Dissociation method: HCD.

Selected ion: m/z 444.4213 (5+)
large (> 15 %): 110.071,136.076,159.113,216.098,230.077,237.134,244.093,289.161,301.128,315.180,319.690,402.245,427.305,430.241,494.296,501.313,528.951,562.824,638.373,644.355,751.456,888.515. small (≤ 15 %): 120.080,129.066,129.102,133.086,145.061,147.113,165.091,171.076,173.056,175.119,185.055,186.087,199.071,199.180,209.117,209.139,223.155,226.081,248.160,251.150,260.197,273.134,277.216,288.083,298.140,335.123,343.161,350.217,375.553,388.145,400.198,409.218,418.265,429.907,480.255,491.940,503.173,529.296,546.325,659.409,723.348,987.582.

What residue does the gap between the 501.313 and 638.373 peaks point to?
The gap amounts to 137.060; the matching residue is histidine (H) at residue mass 137.059.

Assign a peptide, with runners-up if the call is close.
  NEGSDGGQSVYHVHLHVLGGR, 99%

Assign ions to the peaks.
402.245 y4, 501.313 y5, 638.373 y6, 644.355 y11^2+, 136.076 immonium Y, 494.296 y9^2+, 888.515 y8, 319.690 y6^2+, 110.071 immonium H, 289.161 y3, 562.824 y10^2+, 244.093 b2, 230.077 int. DGG, 216.098 a2, 237.134 int. HV, 430.241 y11^3+ isotope, 301.128 int. YH, 751.456 y7, 503.173 b5, 209.139 int. HV-28, 375.553 y10^3+, 491.940 y13^3+, 173.056 int. DG, 429.907 y11^3+, 251.150 int. HL, 400.198 int. VYH, 226.081 b2-18, 175.119 y1, 987.582 y9, 388.145 b4, 145.061 int. GS, 350.217 int. VHL, 223.155 int. HL-28, 186.087 int. GQ, 273.134 int. YH-28